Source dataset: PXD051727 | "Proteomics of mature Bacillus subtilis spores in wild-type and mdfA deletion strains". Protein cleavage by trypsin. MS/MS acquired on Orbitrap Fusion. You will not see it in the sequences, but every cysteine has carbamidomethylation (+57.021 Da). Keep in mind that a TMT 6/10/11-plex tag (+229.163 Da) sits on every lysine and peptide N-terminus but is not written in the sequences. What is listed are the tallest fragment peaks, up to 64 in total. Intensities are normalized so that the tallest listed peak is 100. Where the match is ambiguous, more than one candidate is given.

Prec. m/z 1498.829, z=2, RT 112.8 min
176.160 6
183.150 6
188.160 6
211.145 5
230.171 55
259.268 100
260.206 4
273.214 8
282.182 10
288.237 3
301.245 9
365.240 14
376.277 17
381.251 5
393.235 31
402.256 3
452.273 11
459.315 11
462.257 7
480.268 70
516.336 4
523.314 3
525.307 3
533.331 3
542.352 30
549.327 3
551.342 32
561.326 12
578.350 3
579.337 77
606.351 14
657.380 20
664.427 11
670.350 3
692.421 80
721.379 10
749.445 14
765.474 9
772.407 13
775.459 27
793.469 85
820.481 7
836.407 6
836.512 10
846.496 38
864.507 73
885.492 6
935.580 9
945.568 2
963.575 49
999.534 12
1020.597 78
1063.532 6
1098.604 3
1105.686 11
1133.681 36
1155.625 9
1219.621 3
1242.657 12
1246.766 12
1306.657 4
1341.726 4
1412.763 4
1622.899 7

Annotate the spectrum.
183.150 -> int LP-CO | 211.145 -> int LP | 230.171 -> tag ion | 282.182 -> int PIA | 365.240 -> a1 | 376.277 -> y1 | 381.251 -> int GLLP | 393.235 -> b1 | 452.273 -> a2 | 459.315 -> y2-CH4SO | 462.257 -> b2-H2O | 480.268 -> b2 | 523.314 -> y2 | 525.307 -> int PIAVSG | 551.342 -> a3 | 561.326 -> b3-H2O | 579.337 -> b3 | 606.351 -> y3-CH4SO | 664.427 -> a4 | 670.350 -> y3 | 692.421 -> b4 | 721.379 -> y4-CH4SO | 765.474 -> a5 | 775.459 -> b5-H2O | 793.469 -> b5 | 836.407 -> y5-CH4SO | 836.512 -> a6 | 846.496 -> b6-H2O | 864.507 -> b6 | 935.580 -> a7 | 945.568 -> b7-H2O | 963.575 -> b7 | 1020.597 -> b8 | 1063.532 -> y7-CH4SO | 1105.686 -> a9 | 1133.681 -> b9 | 1219.621 -> y9-CH4SO | 1246.766 -> b10 | 1306.657 -> y10-CH4SO

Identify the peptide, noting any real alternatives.
YSVLTAVGLLPIAVSGVNIDDM(+15.99)M(+15.99)K 99%

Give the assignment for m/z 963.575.
m/z 963.575: b7, the first 7 residues (YSVLTAV), charge 1+.

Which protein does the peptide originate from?
Glucose-6-phosphate isomerase (pgi, P80860), residues 208 to 231.